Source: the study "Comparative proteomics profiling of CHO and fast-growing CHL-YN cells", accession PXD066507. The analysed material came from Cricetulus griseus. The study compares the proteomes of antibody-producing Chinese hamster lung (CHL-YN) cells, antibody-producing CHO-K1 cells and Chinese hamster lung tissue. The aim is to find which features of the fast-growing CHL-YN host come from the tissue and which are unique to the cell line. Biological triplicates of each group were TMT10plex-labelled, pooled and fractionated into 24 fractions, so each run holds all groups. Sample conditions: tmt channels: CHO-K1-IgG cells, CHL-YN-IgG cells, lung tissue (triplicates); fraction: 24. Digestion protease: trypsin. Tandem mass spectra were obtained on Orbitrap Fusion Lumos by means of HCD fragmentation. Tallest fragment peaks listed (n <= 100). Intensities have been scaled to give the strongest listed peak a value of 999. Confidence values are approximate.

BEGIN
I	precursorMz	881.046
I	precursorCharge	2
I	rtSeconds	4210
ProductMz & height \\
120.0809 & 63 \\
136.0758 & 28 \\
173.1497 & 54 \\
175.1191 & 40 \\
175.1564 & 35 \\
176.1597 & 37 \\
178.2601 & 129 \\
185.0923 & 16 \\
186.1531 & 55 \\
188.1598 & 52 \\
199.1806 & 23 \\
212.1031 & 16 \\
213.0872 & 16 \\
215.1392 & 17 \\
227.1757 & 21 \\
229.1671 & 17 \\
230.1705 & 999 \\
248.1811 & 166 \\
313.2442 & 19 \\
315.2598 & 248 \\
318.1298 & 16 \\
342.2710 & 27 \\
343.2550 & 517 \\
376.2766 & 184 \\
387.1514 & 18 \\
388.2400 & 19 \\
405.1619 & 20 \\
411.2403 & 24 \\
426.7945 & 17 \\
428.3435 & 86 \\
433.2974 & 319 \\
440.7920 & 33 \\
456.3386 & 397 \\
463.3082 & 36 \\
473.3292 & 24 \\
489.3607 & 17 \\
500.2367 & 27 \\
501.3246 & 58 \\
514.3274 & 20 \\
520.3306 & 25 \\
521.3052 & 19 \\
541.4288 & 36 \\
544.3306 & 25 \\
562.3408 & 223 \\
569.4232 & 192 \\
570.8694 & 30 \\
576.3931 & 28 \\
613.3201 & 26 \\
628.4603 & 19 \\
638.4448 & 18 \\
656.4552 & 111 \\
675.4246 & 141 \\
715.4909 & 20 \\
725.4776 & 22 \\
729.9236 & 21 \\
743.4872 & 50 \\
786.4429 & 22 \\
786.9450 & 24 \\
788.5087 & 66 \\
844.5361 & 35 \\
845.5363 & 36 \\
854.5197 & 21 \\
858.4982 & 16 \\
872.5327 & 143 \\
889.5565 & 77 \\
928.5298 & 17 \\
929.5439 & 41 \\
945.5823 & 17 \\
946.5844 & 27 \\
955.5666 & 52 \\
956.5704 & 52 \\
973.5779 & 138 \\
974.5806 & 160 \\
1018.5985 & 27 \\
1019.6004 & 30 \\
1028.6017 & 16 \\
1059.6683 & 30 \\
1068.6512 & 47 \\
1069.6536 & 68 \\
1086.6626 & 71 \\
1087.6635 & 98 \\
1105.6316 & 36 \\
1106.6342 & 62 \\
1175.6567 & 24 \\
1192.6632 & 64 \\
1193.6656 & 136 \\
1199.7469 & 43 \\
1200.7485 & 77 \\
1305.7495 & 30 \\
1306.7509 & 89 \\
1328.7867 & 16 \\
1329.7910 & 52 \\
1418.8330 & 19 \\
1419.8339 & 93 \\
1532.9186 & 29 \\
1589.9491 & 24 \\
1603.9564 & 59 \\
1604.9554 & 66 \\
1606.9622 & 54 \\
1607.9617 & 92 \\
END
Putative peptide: [+229.1629]-LLLSSETLIEGK[+229.1629], 0.99
Modifications: a TMT 6/10/11-plex tag on the N-terminus and a TMT 6/10/11-plex tag on K12
Elemental formula: C74[13C]8H143N15[15N]2O24
Calculated mass: 1760.0701 Da
Share of listed intensity explained: 67%
Backbone bonds with an ion: 11 of 11
Source protein: Adipocyte plasma membrane-associated protein (Apmap, G3H6Z8)
Protein's organism: Cricetulus griseus
Observed mass: 1760.077 Da
Order taken from the database: none
Ion assignments:
230.1705: intact tag
343.2550: b1
456.3386: b2
433.2974: y2
315.2598: a1
562.3408: y3
569.4232: b3
376.2766: y1
974.5806: b7 isotope
872.5327: b6
675.4246: y4
973.5779: b7
656.4552: b4
428.3435: a2
889.5565: y6
1086.6626: b8
788.5087: y5
1192.6632: y9
956.5704: b7-H2O isotope
955.5666: b7-H2O
743.4872: b5
1068.6512: b8-H2O
1199.7469: b9
541.4288: a3
845.5363: a6 isotope
1105.6316: y8
844.5361: a6
1305.7495: y10
1019.6004: y7 isotope
1018.5985: y7
544.3306: y3-H2O
199.1806: internal-LL-CO
725.4776: b5-H2O
227.1757: internal-LL
854.5197: b6-H2O
715.4909: a5
405.1619: internal-SSET
628.4603: a4
1418.8330: y11
638.4448: b4-H2O
215.1392: internal-TL
945.5823: a7
318.1298: internal-SET
1328.7867: b10